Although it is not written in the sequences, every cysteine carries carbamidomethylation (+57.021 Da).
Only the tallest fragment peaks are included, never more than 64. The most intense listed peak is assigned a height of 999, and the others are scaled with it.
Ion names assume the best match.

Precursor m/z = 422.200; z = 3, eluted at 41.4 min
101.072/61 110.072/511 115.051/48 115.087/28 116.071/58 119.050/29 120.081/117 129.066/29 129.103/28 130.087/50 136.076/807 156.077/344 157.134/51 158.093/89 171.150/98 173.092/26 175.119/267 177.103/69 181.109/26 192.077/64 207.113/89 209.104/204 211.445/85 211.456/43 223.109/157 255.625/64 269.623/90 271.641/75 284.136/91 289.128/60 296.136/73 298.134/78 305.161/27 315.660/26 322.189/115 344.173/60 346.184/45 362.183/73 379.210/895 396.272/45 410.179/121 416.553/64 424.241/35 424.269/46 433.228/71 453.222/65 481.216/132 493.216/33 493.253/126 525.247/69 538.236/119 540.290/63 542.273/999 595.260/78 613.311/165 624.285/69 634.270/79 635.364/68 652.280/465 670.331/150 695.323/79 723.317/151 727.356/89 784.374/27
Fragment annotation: y(1) (175.12) | y(2) (322.19) | y(3) (379.21) | y(4) (542.27) | y(4)++ (271.64) | y(5) (613.31) | y(6) (670.33) | y(7) (727.36) | y(8) (784.37) | b(2) (209.10) | b(3) (296.14) | b(5) (410.18) | b(6) (481.22) | b(7) (538.24) | b(7)++ (269.62) | b(8) (595.26) | b(8)++ (298.13) | b(9) (652.28) | b(10) (723.32) | y(1)-NH3 (158.09) | y(2)-NH3 (305.16) | y(3)-NH3 (362.18) | y(4)-NH3 (525.25) | b(8)-H2O++ (289.13) | b(9)-H2O (634.27) | a(2) (181.11) | a(6) (453.22) | a(9) (624.29) | a(10) (695.32) | int(GA-CO) (101.07) | int(GG) (115.05) | int(GA) (129.07) | immonium H (110.07) | immonium F (120.08) | immonium Y (136.08)
Possible identities:
#1 AHSGGAGGGAYGFR	secure, 99%
Modified residues: none
Chemical formula: C54H77N19O17
Share of listed intensity explained: 76%
From protein: Keratin, type II cytoskeletal 3 (KRT3, P12035)
Protein's organism: Homo sapiens
Precursor neutral mass: 1263.578 Da

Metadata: The biological source of the sample is Homo sapiens. The sample: material: stimulated saliva; extract: LysC and trypsin digest; method: nano-LC C18 reversed phase, Q Exactive HF, top12 DDA HCD. Peptides were fragmented with HCD.